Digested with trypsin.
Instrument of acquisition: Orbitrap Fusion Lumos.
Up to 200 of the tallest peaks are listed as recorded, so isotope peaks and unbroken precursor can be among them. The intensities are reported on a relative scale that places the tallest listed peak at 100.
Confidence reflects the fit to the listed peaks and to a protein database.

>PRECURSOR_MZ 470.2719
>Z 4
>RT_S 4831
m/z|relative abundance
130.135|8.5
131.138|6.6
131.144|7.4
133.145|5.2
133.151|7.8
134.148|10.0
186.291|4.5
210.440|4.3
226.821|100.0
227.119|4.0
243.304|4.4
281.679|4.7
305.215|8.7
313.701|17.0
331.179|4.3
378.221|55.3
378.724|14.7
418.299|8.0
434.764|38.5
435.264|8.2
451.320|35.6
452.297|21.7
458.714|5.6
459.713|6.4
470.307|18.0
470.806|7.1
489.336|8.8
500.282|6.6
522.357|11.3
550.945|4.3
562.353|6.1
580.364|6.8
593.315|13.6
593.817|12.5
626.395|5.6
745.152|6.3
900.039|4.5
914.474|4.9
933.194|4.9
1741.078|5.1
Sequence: (tmtpro)-IAHELMADLEK(tmtpro), confident, 99%
Chemical formula: C71[13C]14H142N16[15N]4O24S
Precursor mass error: +0.4 ppm
Share of listed intensity explained: 57%
Cleavages seen: 9 of 10
Observed mass: 1877.058 Da
Order not fixed by the main ion series: A7-D8
Matched peaks: 378.221 is b4++, 434.764 is b5++, 451.320 is y1+, 313.701 is b3++, 378.724 is b4++ M+1, 593.315 is b8++, 593.817 is b8++ M+1, 134.148 is tag reporter, 489.336 is b2+, 305.215 is cleaved tag, 130.135 is tag reporter, 435.264 is b5++ M+1, 418.299 is b1+, 133.151 is tag reporter, 131.144 is tag reporter, 580.364 is y2+, 500.282 is b6++, 131.138 is tag reporter, 562.353 is y2-H2O+, 626.395 is b3+, 133.145 is tag reporter, 281.679 is y2-H2O++